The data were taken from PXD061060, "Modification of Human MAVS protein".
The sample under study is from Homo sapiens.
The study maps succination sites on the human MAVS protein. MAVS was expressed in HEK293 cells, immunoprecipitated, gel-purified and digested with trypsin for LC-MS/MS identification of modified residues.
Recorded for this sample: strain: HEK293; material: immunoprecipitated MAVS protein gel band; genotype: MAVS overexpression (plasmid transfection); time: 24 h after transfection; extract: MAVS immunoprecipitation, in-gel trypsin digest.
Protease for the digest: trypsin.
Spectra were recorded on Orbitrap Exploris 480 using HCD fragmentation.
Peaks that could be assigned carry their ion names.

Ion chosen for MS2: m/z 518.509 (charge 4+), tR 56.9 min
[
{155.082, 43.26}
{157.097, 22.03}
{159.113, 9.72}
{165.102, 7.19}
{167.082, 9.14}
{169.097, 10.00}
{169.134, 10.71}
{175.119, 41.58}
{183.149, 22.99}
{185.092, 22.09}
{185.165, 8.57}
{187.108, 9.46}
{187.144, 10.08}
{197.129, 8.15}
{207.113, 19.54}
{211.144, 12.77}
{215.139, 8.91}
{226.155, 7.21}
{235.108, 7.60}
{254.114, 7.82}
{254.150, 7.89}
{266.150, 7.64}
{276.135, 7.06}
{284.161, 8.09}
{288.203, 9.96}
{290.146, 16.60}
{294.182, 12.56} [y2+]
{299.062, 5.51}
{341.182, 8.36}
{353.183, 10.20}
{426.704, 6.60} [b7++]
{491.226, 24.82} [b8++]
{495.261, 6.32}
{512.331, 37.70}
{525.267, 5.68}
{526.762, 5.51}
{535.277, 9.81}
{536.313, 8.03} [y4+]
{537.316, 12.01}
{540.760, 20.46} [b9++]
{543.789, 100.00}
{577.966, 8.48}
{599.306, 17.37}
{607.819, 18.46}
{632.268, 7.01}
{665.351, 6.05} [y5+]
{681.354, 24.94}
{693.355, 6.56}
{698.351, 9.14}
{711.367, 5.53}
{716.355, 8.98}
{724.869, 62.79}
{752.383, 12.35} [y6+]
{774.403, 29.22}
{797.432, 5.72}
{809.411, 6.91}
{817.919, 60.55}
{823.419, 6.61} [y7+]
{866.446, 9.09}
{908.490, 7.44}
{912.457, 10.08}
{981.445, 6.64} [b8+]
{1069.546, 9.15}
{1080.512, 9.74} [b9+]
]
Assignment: STHEFLHEVPAASEEIFK
Reliability: fairly high, 90%
Not ruled out: -
PTMs: none
Monoisotopic mass: 2070.0058 Da
Share of listed intensity explained: 12%
From protein: Vacuolar protein sorting-associated protein 16 homolog (VPS16, Q9H269)
Location: 322-339
Organism: Homo sapiens
Observed mass: 2070.007 Da
Stretches of unproven order: S1-H7, P10-A11, E15-I16, F17-K18